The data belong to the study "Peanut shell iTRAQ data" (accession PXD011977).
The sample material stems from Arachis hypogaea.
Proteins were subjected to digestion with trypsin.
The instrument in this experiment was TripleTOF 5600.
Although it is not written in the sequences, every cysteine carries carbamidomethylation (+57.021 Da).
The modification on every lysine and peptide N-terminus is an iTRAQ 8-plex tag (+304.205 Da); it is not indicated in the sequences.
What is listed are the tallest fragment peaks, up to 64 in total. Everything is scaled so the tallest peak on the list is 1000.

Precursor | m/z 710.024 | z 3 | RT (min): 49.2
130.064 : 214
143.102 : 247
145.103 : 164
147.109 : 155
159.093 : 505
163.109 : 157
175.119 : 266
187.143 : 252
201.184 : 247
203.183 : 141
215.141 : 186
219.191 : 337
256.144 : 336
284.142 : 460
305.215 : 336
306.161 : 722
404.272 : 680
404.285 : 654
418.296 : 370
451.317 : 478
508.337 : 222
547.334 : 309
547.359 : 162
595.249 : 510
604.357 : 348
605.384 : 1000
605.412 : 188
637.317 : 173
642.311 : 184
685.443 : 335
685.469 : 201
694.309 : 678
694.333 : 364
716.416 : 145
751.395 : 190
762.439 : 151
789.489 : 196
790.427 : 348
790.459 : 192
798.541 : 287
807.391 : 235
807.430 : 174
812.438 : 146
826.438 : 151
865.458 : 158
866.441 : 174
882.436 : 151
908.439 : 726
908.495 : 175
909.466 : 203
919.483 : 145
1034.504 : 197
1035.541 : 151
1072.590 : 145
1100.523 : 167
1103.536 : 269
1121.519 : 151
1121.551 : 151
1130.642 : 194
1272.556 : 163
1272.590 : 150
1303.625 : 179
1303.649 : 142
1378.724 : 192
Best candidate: LEGWEDSVTIVSSDMR, probability 99%
PTMs: only the fixed ones
Chemical formula: C84[13C]7H146N23[15N]O32S
Theoretical neutral mass: 2127.0461 Da
Bonds covered: 13 of 15
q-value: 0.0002
Measured neutral mass: 2127.050 Da
Order not shown by the fragments: S12-D14
Ion assignments: y8 (908.439), y2 (306.161), y6 (694.309), y5 (595.249), immonium W (159.093), b1 (418.296), b3 (604.357), b4 (790.427), b2 (547.334), b7-18 (1103.536), y1 (175.119), y7 (807.391), b6 (1034.504), a4 (762.439), b7 (1121.551), b5 (919.483), b9-18 (1303.649)